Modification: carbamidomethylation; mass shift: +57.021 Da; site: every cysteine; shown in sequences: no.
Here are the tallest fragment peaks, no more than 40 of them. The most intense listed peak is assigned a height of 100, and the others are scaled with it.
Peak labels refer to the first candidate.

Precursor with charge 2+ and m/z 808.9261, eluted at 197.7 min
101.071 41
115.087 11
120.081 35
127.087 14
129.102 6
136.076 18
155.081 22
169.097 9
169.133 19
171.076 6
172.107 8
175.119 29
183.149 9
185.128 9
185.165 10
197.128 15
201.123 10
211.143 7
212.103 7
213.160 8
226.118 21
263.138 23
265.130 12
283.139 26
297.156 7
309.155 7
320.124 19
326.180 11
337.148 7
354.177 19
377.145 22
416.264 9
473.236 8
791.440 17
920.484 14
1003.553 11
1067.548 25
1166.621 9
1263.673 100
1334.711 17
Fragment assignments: y1 +R 175.119; y3 +QL 416.264; y6 +FVE 791.440; y7 +E 920.484; y8 +F 1067.548; y9 +V 1166.621; y10 +P 1263.673; y11 +A 1334.711; b2 +GP 155.081; b3 +Q 283.139; b4 +A 354.177; b3-H2O 265.130; b4-NH3 337.148; a2 127.087; a4 326.180; AP internal 169.097; PV-CO internal 169.133; PV internal 197.128; PQ internal 226.118; PQA internal 297.156; PVFE internal 473.236; Q immonium 101.071; F immonium 120.081
Call: GPQAPVFEFVEQLR
Assignment confidence: near certain, 99%
PTMs: none; Calculated mass: 1615.8358 Da; Precursor error: +1.1 ppm; Matched intensity: 72%; Bonds covered: 9 of 13; Neutral mass: 1615.838 Da

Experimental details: This one is from Homo sapiens. The sample: material: breast tumour tissue (FFPE) spiked with super-SILAC mix. Which fragmentation method? HCD.